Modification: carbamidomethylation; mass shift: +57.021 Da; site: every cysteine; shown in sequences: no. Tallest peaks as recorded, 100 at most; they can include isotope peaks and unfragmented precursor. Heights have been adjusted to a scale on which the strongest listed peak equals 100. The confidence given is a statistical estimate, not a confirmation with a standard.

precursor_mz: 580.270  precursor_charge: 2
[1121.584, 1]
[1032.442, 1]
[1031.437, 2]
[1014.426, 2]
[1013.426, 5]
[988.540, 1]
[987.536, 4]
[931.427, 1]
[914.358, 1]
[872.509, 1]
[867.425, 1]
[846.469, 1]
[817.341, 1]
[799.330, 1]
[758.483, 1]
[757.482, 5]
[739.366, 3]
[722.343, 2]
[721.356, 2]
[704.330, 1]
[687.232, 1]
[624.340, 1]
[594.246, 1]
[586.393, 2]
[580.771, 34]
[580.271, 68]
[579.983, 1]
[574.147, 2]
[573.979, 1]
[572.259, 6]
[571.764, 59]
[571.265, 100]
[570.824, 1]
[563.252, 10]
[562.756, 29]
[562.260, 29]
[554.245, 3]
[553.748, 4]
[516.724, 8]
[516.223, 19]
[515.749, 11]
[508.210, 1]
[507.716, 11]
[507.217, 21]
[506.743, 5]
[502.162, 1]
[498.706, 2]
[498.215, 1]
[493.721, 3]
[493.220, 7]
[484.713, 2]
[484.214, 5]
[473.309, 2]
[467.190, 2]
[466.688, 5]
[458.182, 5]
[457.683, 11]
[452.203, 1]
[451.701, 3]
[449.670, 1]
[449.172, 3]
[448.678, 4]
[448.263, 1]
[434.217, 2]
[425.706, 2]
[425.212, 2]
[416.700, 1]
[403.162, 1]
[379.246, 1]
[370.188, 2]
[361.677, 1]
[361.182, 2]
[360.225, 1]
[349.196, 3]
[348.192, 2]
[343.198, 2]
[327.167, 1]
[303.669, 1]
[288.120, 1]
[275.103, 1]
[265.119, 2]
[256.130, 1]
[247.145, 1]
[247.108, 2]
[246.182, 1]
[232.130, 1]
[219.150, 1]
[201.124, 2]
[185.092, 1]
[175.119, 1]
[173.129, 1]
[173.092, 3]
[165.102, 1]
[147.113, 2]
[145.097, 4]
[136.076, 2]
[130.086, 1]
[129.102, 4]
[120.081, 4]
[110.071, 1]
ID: EYQDLLNVK with a calcium ion in place of two protons (+37.947 Da); the site is not settled
P(correct): 0.90
Measured neutral mass: 1158.525 Da
Labelled peaks: 129.102 = y1-H2O+ | 130.086 = y1-NH3+ | 136.076 = immonium Y | 147.113 = y1+ | 246.182 = y2+ | 265.119 = a2+ | 275.103 = b2-H2O+ | 343.198 = y3-NH3+ | 360.225 = y3+ | 361.182 = y6-H2O++ | 361.677 = y6-NH3++ | 370.188 = y6++ | 403.162 = b3-H2O+ | 425.212 = y7-H2O++ | 425.706 = y7-NH3++ | 434.217 = y7++ | 473.309 = y4+ | 506.743 = y8-H2O++ | 508.210 = int. QD[+37.9469]LL | 515.749 = y8++ | 571.265 = prec-H2O++ | 571.764 = prec-H2O++ 13C | 574.147 = b4+ | 580.271 = prec++ | 580.771 = prec++ 13C | 586.393 = y5+ | 687.232 = b5+ | 721.356 = y6-H2O+ | 722.343 = y6-NH3+ | 739.366 = y6+ | 867.425 = y7+ | 914.358 = b7+ | 1013.426 = b8+ | 1014.426 = b8+ 13C

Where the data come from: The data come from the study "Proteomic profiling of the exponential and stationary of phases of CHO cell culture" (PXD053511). Taxonomy: Cricetulus griseus. Conditions of this sample: strain: CHO-K1GS (non-antibody producing); material: cell pellet; medium: CD FortiCHO with 4 mM L-glutamine; treatment: cycloheximide before harvest; dose: 100 µg/ml for 5 min; time: 96 h (exponential phase). Digest: trypsin. Fragmentation was carried out by HCD, with Orbitrap Eclipse as the instrument.